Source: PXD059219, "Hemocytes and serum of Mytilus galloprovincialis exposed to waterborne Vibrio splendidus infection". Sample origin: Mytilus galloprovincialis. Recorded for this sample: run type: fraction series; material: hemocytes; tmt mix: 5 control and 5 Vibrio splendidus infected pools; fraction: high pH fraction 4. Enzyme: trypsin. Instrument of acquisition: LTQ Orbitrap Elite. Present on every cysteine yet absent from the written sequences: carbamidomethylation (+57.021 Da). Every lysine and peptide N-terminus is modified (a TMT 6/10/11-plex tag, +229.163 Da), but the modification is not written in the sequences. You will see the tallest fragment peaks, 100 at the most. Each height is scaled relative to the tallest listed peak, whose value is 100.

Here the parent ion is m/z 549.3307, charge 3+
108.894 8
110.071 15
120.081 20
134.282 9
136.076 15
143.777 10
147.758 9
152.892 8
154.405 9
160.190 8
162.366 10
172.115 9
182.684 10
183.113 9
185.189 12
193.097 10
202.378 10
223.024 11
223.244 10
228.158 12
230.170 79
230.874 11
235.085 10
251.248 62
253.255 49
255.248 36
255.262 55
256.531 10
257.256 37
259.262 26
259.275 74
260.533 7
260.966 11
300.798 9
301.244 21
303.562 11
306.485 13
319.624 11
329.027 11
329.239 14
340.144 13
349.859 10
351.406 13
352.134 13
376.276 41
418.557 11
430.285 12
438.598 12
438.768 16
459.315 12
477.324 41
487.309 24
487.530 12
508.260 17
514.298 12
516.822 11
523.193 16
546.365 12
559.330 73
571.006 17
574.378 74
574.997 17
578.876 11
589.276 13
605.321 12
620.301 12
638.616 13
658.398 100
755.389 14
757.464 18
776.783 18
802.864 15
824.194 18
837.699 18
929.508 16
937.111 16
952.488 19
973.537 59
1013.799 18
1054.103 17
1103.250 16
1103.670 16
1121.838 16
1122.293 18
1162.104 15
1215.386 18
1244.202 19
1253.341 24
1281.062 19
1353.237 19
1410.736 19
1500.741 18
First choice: VTEVVTDVPTK (prob. 99%)
Modifications: only the fixed ones; Mass error: -0.1 ppm; Matched intensity: 29%; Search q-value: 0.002; Protein match: Copper transport protein ATOX1 (MGAL_10B009303, A0A8B6D2Y5); Protein positions: 31-41; Stretches of unproven order: T6-D7
Ion assignments:
b4	658.398
tag ion	230.170
y3	574.378
b3	559.330
b7	973.537
y1	376.276
y2	477.324
a1	301.244
b5	757.464
b1	329.239
y2-H2O	459.315
b2	430.285